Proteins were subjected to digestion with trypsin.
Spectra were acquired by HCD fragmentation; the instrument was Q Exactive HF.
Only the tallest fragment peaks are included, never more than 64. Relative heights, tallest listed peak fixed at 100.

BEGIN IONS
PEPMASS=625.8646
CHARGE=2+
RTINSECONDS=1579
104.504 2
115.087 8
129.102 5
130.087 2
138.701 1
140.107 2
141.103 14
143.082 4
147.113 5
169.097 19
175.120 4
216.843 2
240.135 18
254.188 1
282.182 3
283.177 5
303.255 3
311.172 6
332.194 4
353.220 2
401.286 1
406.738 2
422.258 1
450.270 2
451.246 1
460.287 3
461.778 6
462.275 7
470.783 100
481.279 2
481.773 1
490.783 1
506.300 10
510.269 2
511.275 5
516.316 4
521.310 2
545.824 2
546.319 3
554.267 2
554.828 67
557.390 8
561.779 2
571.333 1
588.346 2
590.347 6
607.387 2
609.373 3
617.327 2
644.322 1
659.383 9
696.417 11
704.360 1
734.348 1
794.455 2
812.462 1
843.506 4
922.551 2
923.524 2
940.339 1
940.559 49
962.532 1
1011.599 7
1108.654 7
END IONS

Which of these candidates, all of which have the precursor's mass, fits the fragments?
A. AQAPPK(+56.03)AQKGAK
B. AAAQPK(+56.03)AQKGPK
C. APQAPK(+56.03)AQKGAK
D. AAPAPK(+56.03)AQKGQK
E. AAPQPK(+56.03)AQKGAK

Result: D, AAPAPK(+56.03)AQKGQK. Matched b and y ion counts: 2 for A, 5 for B, 3 for C, 17 for D and 8 for E.

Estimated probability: 90%
Fragment matches: 470.783: y8++, 554.828: y10++, 940.559: y8+, 169.097: int. AP, 240.135: b3+, 141.103: int. AP-CO, 506.300: y9++, 659.383: y6+, 115.087: a2+, 1011.599: y9+, 1108.654: y10+, 311.172: b4+, 590.347: y11++, 147.113: y1+, 129.102: y1-H2O+, 283.177: a4+, 332.194: y3+, 143.082: b2+, 843.506: y7+, 282.182: int. PK(+56.03), 609.373: int. PK(+56.03)AQK, 546.319: y10-NH3++, 460.287: y4+, 353.220: int. APK(+56.03), 588.346: y5+, 923.524: y8-NH3+, 450.270: int. PAPK(+56.03), 481.279: int. PK(+56.03)AQ, 130.087: y1-NH3+, 521.310: int. PAPK(+56.03)A, 254.188: int. PK(+56.03)-CO, 422.258: y7++